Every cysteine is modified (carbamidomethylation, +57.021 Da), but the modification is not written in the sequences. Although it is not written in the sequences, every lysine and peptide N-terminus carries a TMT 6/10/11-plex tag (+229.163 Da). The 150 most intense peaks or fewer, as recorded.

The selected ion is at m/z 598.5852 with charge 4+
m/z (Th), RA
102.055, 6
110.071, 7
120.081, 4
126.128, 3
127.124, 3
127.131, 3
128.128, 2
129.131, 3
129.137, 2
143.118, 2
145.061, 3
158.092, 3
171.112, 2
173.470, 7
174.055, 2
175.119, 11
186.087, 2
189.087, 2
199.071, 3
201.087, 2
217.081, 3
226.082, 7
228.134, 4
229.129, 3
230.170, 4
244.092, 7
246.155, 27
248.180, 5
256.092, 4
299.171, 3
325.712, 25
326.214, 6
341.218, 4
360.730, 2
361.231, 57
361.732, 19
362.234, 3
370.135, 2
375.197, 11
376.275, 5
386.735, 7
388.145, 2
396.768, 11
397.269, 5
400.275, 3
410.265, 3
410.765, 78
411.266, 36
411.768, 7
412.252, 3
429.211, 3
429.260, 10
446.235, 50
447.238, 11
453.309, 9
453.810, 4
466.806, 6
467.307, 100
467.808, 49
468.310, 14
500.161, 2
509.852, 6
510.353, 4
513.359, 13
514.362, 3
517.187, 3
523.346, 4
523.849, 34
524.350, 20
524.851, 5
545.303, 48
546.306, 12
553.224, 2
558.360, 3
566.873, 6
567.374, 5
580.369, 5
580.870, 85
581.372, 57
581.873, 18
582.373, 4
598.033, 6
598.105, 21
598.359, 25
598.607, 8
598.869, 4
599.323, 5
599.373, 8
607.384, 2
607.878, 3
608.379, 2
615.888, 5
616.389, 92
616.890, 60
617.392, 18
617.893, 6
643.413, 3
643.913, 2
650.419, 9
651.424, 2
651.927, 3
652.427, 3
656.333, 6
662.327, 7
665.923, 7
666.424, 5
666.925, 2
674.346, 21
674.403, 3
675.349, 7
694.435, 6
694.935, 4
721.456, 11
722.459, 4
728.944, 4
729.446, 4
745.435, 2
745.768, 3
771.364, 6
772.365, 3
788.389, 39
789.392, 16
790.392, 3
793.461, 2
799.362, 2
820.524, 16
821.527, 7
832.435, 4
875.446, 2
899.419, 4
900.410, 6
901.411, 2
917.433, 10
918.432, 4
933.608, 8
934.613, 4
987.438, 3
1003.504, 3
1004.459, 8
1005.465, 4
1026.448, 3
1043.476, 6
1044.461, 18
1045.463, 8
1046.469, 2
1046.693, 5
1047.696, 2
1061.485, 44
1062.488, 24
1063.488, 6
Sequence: GILHAVLINAVGSENEVAEAR [99%]
Formula: C101[13C]4H176N29[15N]O33; Monoisotopic mass: 2390.3121 Da; Cleavages seen: 19 of 20; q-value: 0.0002; Protein match: Coatomer subunit alpha (CTHT_0049000, G0SB59); Position in protein: 1018-1038; Species: Chaetomium thermophilum
Marked peaks:
  175.119 y1
  246.155 y2
  375.197 y3
  446.235 y4
  545.303 y5
  674.346 y6
  788.389 y7
  917.433 y8
  1004.459 y9
  1061.485 y10
  400.275 b2
  513.359 b3
  650.419 b4
  325.712 b4++
  721.456 b5
  361.231 b5++
  820.524 b6
  410.765 b6++
  933.608 b7
  467.307 b7++
  1046.693 b8
  523.849 b8++
  580.870 b9++
  616.389 b10++
  665.923 b11++
  694.435 b12++
  158.092 y1-NH3
  229.129 y2-NH3
  429.211 y4-NH3
  656.333 y6-H2O
  771.364 y7-NH3
  899.419 y8-H2O
  900.410 y8-NH3
  987.438 y9-NH3
  1043.476 y10-H2O
  1044.461 y10-NH3
  607.384 b10-H2O++
  607.878 b10-NH3++
  728.944 b13-H2O++
  793.461 b14-H2O++
  143.118 internal AV-CO
  145.061 internal GS
  171.112 internal AV
  186.087 internal NA
  189.087 internal SE-CO
  199.071 internal SE-H2O
  201.087 internal AE
  217.081 internal SE
  226.082 internal EN-H2O
  228.134 internal IN
  244.092 internal EN
  299.171 internal INA
  341.218 internal LIN
  388.145 internal GSEN
  412.252 internal LINA
  102.055 E immonium
  110.071 H immonium
  230.170 cleaved tag
  126.128 reporter
  127.124 reporter
  127.131 reporter
  128.128 reporter
  129.131 reporter
  129.137 reporter
  326.214 b4++ isotope
  361.732 b5++ isotope
  362.234 b5++ 2nd isotope
  411.266 b6++ isotope
  411.768 b6++ 2nd isotope
  447.238 y4 isotope
  467.808 b7++ isotope
  468.310 b7++ 2nd isotope
  514.362 b3 isotope
  524.350 b8++ isotope
  524.851 b8++ 2nd isotope
  546.306 y5 isotope
  581.372 b9++ isotope
  581.873 b9++ 2nd isotope
  582.373 b9++ 3rd isotope
  608.379 b10-NH3++ isotope
  616.890 b10++ isotope
  617.392 b10++ 2nd isotope
  617.893 b10++ 3rd isotope
  651.424 b4 isotope
  666.424 b11++ isotope
  666.925 b11++ 2nd isotope
  675.349 y6 isotope
  694.935 b12++ isotope
  722.459 b5 isotope
  729.446 b13-H2O++ isotope
  772.365 y7-NH3 isotope
  789.392 y7 isotope
  790.392 y7 2nd isotope
  821.527 b6 isotope
  901.411 y8-NH3 isotope
  918.432 y8 isotope
  934.613 b7 isotope
  1005.465 y9 isotope
  1045.463 y10-NH3 isotope
  1046.469 y10-NH3 2nd isotope
  1047.696 b8 isotope
  1062.488 y10 isotope
  1063.488 y10 2nd isotope

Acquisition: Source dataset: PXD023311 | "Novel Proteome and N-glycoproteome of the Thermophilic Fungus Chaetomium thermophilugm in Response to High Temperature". The sample was sourced from Thermochaetoides thermophila. The sample: strain: CGMCC 3.17990; material: mycelium; medium: CCM medium; time: 3 days growth; temperature: 30, 50 and 55 °C mixed in one TMT set; fraction: 9. Protease used: trypsin. Note that the data were acquired on Q Exactive Plus with HCD fragmentation.